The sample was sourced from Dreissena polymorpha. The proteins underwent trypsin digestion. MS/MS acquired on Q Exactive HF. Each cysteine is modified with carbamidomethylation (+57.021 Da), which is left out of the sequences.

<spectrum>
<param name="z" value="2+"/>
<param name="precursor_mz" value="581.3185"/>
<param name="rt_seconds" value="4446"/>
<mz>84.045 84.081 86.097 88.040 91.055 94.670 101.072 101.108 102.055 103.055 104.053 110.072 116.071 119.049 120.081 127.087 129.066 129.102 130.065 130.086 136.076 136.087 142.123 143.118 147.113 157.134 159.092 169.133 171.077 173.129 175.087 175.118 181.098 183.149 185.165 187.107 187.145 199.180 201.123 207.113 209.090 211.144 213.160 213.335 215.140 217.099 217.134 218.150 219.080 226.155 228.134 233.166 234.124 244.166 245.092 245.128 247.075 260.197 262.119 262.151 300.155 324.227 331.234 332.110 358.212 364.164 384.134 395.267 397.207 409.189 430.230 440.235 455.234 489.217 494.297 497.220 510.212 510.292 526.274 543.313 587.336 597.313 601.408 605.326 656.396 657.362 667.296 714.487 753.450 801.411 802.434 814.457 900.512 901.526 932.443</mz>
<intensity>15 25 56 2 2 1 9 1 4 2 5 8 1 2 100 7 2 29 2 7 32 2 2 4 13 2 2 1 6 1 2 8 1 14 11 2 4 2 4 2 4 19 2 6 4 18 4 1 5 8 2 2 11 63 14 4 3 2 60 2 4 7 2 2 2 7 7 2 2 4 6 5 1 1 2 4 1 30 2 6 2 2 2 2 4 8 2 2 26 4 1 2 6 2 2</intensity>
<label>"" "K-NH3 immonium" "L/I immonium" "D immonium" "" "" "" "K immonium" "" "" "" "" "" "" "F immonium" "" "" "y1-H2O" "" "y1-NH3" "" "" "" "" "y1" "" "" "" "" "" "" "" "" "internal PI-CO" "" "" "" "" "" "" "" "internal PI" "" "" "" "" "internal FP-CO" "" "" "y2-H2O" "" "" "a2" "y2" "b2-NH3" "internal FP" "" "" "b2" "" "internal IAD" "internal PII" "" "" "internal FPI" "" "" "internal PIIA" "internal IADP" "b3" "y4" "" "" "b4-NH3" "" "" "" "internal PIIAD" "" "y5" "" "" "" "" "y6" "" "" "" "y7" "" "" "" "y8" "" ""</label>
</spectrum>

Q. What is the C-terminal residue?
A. K, lysine.

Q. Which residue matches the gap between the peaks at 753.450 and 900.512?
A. The peaks are 147.062 apart, matching phenylalanine (F) with residue mass 147.068.

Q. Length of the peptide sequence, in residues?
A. It contains 10 residues.

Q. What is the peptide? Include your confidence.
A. FNFPIIADPK (secure)

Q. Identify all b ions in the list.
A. b2 and b3.

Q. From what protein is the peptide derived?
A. Thioredoxin domain-containing protein (DPMN_148507, A0A9D4F9Z3), residues 99 to 108 (other genes whose proteins hold it: 2).

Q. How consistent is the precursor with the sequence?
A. Error -0.5 ppm vs. calculated m/z 581.3188.